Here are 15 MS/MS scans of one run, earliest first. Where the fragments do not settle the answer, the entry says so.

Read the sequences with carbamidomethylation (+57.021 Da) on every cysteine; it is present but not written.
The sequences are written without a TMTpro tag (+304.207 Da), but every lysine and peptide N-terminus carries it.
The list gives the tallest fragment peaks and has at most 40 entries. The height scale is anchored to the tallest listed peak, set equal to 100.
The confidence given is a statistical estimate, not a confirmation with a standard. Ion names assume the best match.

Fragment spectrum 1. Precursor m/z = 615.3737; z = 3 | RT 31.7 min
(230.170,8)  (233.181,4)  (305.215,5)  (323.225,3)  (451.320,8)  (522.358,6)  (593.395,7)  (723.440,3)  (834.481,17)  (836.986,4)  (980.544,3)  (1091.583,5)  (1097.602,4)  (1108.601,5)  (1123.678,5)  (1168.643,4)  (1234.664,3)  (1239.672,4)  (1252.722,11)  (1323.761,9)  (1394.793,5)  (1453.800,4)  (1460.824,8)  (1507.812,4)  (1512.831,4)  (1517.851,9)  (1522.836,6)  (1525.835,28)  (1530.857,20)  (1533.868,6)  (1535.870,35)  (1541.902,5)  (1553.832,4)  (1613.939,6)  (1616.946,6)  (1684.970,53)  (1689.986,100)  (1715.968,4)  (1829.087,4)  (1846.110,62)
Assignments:
451.320	y1 +K
522.358	y2 +A
593.395	y3 +A
305.215	whole tag
Candidates, best first:
1) KQEQEAAK (confidence 90%)

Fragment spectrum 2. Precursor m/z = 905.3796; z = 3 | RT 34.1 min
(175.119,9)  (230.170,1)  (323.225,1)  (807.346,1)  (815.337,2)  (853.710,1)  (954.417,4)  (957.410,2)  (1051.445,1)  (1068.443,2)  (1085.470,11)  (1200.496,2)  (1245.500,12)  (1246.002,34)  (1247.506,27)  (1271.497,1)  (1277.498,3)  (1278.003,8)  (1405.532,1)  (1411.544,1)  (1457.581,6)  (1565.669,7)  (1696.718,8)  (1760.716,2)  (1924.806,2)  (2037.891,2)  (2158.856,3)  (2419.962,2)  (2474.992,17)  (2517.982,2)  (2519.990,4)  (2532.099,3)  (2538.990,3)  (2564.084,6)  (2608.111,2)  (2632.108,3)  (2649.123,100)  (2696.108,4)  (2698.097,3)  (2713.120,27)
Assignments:
175.119	y1 +R
957.410	y8
1085.470	y9 +Q
1200.496	y10 +D
1457.581	y12 +PC
807.346	y13^2 +R
1760.716	y14 +M[Oxidation]
954.417	b6
815.337	b11^2
1051.445	b16^2
1068.443	y9-NH3
1696.718	y14-CH4SO
1565.669	b11-CH4SO
1924.806	b15-CH4SO
2037.891	b16-CH4SO
Candidates, best first:
1) GESCSEM[Oxidation]RPCDQSSGLYCDR (confidence 90%)

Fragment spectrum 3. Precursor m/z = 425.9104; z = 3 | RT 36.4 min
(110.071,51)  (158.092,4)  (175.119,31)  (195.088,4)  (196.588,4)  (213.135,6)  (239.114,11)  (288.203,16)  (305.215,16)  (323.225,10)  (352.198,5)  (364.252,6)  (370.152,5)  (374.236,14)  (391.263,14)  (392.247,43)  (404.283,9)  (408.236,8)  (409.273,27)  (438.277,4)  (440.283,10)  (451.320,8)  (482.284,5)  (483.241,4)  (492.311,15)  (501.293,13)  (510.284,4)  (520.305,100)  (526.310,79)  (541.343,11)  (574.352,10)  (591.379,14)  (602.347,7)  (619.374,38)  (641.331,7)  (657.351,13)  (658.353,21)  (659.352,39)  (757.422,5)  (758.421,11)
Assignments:
175.119	y1 +R
288.203	y2 +L
213.135	y3^2 +H
526.310	y4 +T
657.351	y5 +M
392.247	b1 +S
520.305	b2 +Q
619.374	b3 +V
158.092	y1-NH3
408.236	y3-NH3
602.347	b3-NH3
364.252	a1
492.311	a2
591.379	a3
239.114	int. TH
352.198	int. THL
370.152	int. MTH
483.241	int. MTHL
110.071	Imm-H
305.215	whole tag
Candidates, best first:
1) SQVMTHLR (confidence 99%)

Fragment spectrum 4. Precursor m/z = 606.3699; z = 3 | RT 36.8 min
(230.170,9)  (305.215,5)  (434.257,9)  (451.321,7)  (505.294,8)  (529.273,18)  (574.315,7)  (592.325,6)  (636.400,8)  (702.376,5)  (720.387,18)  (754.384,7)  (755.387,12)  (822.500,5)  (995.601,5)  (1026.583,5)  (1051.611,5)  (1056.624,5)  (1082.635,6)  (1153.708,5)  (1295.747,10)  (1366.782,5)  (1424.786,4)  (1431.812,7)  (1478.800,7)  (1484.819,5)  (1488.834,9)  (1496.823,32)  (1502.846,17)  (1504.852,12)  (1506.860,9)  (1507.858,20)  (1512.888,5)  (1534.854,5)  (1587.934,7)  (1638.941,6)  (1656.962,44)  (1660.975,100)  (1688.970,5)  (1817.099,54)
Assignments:
451.321	y1 +K
636.400	y3 +NA
822.500	y5 +SV
434.257	b1 +E
995.601	b3 +KE
1082.635	b4 +S
1295.747	b6 +VN
1366.782	b7 +A
1817.099	precursor
305.215	whole tag
Candidates, best first:
1) EKESVNAK (confidence 90%)

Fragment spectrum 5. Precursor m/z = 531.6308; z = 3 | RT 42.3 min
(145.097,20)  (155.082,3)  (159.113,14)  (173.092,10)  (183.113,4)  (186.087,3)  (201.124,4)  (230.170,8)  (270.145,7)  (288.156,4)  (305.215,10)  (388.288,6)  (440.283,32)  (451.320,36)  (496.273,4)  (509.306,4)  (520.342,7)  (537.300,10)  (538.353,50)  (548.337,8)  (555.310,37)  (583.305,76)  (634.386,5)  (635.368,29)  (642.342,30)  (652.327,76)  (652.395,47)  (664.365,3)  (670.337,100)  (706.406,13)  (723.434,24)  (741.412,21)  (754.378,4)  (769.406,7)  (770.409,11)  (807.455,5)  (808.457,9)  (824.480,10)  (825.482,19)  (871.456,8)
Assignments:
451.320	y1 +K
538.353	y2 +S
652.395	y3 +N
723.434	y4 +A
824.480	y5 +T
583.305	b2 +DY
670.337	b3 +S
769.406	b4 +V
520.342	y2-H2O
634.386	y3-H2O
635.368	y3-NH3
706.406	y4-NH3
807.455	y5-NH3
652.327	b3-H2O
555.310	a2
642.342	a3
741.412	a4
145.097	int. TA-CO
155.082	int. TA-H2O
173.092	int. TA
183.113	int. VT-H2O
186.087	int. AN
201.124	int. VT
270.145	int. SVT-H2O
288.156	int. SVT
305.215	whole tag
Candidates, best first:
1) DYSVTANSK (confidence 99%)

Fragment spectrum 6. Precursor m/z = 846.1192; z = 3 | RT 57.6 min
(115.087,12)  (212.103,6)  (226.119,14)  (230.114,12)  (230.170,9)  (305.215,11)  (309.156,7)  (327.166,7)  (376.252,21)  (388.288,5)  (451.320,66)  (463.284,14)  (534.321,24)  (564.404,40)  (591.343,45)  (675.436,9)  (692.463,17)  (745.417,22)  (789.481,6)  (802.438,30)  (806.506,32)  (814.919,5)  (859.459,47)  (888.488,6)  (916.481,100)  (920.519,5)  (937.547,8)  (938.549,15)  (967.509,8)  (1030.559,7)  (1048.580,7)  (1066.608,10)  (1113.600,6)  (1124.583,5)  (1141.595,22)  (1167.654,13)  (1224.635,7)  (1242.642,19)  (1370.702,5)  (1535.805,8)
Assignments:
451.320	y1 +K
564.404	y2 +L
692.463	y3 +Q
806.506	y4 +N
937.547	y5 +M
376.252	b1 +A
463.284	b2 +S
534.321	b3 +A
591.343	b4 +G
745.417	b6 +PG
802.438	b7 +G
859.459	b8 +G
916.481	b9 +G
1141.595	b11 +PQ
1242.642	b12 +T
1370.702	b13 +Q
675.436	y3-NH3
789.481	y4-NH3
920.519	y5-NH3
1048.580	y6-NH3
1224.635	b12-H2O
888.488	a9
1113.600	a11
212.103	int. GPG
226.119	int. PQ
230.114	int. QT
309.156	int. PQT-H2O
327.166	int. PQT
305.215	whole tag
Candidates, best first:
1) ASAGPGGGGPQTQTQMNQLK (confidence 99%)

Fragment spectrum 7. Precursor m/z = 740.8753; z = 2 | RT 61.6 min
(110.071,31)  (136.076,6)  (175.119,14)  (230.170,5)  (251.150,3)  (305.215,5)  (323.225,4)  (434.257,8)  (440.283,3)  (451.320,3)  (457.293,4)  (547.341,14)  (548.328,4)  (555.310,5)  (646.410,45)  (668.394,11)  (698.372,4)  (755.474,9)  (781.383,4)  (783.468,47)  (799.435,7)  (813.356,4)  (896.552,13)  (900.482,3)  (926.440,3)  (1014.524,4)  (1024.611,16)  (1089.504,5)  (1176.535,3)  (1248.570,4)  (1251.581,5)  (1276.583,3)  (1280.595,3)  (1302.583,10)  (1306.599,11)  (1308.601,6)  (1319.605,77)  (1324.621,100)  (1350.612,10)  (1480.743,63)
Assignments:
175.119	y1 +R
813.356	y6
926.440	y7 +L
1089.504	y8 +Y
555.310	b2 +SY
668.394	b3 +L
799.435	b4 +M
900.482	b5 +T
1014.524	b6 +N
1480.743	precursor
136.076	Imm-Y
305.215	whole tag
Candidates, best first:
1) SYLMTNYER (confidence 90%)

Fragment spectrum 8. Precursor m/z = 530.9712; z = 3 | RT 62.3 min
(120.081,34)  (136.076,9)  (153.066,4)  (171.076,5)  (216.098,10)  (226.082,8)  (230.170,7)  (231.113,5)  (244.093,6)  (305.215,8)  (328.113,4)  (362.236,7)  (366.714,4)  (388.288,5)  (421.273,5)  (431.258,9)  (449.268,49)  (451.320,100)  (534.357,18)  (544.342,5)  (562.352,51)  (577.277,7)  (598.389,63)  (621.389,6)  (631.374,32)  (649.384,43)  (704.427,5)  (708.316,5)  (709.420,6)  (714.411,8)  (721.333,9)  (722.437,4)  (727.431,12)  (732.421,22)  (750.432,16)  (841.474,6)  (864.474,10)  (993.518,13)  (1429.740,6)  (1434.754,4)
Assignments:
451.320	y1 +K
598.389	y2 +F
727.431	y3 +E
841.474	y4 +N
362.236	b1 +G
449.268	b2 +S
562.352	b3 +L
649.384	b4 +S
750.432	b5 +T
864.474	b6 +N
993.518	b7 +E
709.420	y3-H2O
431.258	b2-H2O
544.342	b3-H2O
631.374	b4-H2O
732.421	b5-H2O
421.273	a2
534.357	a3
621.389	a4
722.437	a5
216.098	int. TN
226.082	int. NE-H2O
244.093	int. NE
120.081	Imm-F
305.215	whole tag
Candidates, best first:
1) GSLSTNEFK (confidence 99%)

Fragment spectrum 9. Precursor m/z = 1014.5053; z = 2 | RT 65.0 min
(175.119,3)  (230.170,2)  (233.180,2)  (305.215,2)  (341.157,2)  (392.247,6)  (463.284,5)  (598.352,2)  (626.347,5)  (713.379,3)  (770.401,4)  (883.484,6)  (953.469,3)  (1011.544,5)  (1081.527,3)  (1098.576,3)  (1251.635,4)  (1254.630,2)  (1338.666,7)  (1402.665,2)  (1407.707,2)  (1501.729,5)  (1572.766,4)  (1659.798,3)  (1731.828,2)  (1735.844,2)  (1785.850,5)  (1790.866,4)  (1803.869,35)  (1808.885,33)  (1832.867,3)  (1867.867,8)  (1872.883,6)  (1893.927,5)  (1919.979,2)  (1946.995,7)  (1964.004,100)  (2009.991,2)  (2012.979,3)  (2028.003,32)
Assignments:
175.119	y1 +R
1402.665	y13
392.247	b1 +S
463.284	b2 +A
626.347	b3 +Y
713.379	b4 +S
770.401	b5 +G
883.484	b6 +L
1011.544	b7 +Q
1098.576	b8 +S
953.469	y9-CH4SO
1081.527	y10-CH4SO
1251.635	y12-CH4SO
1338.666	y13-CH4SO
1501.729	y14-CH4SO
1572.766	y15-CH4SO
1254.630	b10-H2O
598.352	a3
2028.003	precursor
305.215	whole tag
Candidates, best first:
1) SAYSGLQSSSYLM[Oxidation]SAR (confidence 90%)

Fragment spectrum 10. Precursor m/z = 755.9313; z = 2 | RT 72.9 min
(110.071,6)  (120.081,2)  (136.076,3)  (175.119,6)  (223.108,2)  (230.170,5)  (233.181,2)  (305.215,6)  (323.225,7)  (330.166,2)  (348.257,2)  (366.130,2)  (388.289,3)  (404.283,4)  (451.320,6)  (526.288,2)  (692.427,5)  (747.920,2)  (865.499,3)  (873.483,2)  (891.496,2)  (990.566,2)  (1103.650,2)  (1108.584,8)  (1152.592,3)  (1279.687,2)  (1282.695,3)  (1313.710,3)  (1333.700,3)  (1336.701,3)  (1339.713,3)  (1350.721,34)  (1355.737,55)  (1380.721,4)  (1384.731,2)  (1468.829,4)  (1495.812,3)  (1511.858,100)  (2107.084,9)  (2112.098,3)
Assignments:
175.119	y1 +R
404.283	b1 +V
136.076	Imm-Y
305.215	whole tag
Candidates, best first:
1) VNEATAVLYAR (confidence 60%)

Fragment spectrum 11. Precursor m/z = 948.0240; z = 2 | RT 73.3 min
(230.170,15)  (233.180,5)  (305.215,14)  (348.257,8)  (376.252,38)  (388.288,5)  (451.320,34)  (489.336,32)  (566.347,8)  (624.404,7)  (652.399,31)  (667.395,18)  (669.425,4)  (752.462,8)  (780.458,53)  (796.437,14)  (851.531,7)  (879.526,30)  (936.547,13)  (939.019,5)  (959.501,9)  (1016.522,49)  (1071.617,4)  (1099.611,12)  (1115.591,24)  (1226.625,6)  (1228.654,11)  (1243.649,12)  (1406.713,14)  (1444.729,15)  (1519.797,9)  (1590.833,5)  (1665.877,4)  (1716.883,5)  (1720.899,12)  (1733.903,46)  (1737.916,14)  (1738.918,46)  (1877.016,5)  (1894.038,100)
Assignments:
451.320	y1 +K
566.347	y2 +D
667.395	y3 +T
796.437	y4 +E
959.501	y5 +Y
1016.522	y6 +G
1115.591	y7 +V
1243.649	y8 +Q
1406.713	y9 +Y
1519.797	y10 +L
376.252	b1 +A
489.336	b2 +L
652.399	b3 +Y
780.458	b4 +Q
879.526	b5 +V
936.547	b6 +G
1099.611	b7 +Y
1228.654	b8 +E
1444.729	b10 +TD
1226.625	y8-NH3
348.257	a1
624.404	a3
752.462	a4
851.531	a5
1071.617	a7
939.019	precursor-H2O^2
305.215	whole tag
Candidates, best first:
1) ALYQVGYETDK (confidence 99%)

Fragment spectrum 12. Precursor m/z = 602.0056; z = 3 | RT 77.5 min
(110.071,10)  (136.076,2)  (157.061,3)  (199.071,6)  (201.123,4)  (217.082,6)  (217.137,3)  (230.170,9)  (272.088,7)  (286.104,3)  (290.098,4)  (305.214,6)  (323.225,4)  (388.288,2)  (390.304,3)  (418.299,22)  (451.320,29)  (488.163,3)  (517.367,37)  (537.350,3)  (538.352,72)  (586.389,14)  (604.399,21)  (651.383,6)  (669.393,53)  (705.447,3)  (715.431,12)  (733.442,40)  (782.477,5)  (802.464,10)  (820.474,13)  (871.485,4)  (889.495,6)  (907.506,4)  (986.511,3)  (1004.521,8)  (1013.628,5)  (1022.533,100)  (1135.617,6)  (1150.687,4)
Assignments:
451.320	y1 +K
538.352	y2 +S
669.393	y3 +M
782.477	y4 +I
418.299	b1 +L
517.367	b2 +V
604.399	b3 +S
733.442	b4 +E
820.474	b5 +S
907.506	b6 +S
1022.533	b7 +D
1135.617	b8 +I
651.383	y3-H2O
586.389	b3-H2O
715.431	b4-H2O
802.464	b5-H2O
889.495	b6-H2O
1004.521	b7-H2O
390.304	a1
705.447	a4
199.071	int. SE-H2O
217.082	int. SE
272.088	int. SSD-H2O
290.098	int. SSD
305.214	whole tag
Candidates, best first:
1) LVSESSDIMSK (confidence 99%)

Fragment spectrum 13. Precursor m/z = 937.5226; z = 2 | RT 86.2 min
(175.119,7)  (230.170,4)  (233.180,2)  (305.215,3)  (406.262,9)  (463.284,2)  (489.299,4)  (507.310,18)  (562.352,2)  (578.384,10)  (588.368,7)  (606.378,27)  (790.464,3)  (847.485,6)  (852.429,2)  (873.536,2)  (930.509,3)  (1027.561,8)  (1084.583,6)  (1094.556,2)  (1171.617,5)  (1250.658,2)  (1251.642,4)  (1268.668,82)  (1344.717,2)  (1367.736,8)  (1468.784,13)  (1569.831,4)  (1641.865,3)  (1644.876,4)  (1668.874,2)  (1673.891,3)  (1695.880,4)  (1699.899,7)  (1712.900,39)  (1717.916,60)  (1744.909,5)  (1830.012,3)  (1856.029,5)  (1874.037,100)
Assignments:
175.119	y1 +R
930.509	y8
1027.561	y9 +P
1084.583	y10 +G
1171.617	y11 +S
1268.668	y12 +P
1367.736	y13 +V
1468.784	y14 +T
406.262	b1 +T
507.310	b2 +T
606.378	b3 +V
790.464	b5 +PS
847.485	b6 +G
1344.717	b11
1250.658	y12-H2O
1251.642	y12-NH3
489.299	b2-H2O
588.368	b3-H2O
578.384	a3
1874.037	precursor
305.215	whole tag
Candidates, best first:
1) TTVPSGPPMTAILER (confidence 99%)

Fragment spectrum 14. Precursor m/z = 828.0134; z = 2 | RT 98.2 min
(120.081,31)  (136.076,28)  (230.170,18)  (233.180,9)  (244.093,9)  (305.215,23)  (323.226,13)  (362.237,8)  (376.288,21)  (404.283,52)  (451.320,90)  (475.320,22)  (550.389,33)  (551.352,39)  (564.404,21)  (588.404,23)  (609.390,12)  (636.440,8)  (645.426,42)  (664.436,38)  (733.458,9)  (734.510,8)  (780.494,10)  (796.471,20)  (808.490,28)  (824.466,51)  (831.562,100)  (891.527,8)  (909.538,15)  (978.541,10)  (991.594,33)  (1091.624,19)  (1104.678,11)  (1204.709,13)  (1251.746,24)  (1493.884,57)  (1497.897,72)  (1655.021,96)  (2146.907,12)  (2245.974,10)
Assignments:
451.320	y1 +K
564.404	y2 +L
734.510	y4 +GL
831.562	y5 +P
991.594	y6 +C
1104.678	y7 +L
1251.746	y8 +F
404.283	b1 +V
551.352	b2 +F
664.436	b3 +L
824.466	b4 +C
978.541	b6 +PG
1091.624	b7 +L
1204.709	b8 +L
376.288	a1
636.440	a3
796.471	a4
1655.021	precursor
120.081	Imm-F
305.215	whole tag
Candidates, best first:
1) VFLCPGLLK (confidence 99%)

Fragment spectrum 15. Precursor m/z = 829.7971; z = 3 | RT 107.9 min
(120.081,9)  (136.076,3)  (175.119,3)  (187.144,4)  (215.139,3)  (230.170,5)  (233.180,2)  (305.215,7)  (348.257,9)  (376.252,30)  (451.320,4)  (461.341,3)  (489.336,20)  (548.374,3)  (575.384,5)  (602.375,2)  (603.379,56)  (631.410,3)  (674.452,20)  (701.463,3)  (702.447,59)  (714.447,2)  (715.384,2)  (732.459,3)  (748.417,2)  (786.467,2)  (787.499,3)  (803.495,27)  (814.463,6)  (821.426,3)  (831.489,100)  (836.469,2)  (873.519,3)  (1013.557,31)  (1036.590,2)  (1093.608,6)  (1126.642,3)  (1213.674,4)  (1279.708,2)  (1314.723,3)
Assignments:
175.119	y1 +R
631.410	b4
732.459	b5 +T
803.495	b6 +A
714.447	b5-H2O
120.081	Imm-F
305.215	whole tag
Candidates, best first:
1) LGGVTASFTASVGSLFLTAIDR (confidence 60%)

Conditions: The sample was sourced from Rattus norvegicus. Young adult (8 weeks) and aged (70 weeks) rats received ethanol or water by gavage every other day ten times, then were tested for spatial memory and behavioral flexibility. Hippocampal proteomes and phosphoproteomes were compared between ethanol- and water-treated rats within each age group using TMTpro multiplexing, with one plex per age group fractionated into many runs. Experimental condition: material: hippocampus; time: young adult (8 weeks old at start); tmt mix: ethanol gavage and water gavage rats; fraction: 4. The protein sample was treated with trypsin for digestion. Acquisition instrument: Q Exactive HF.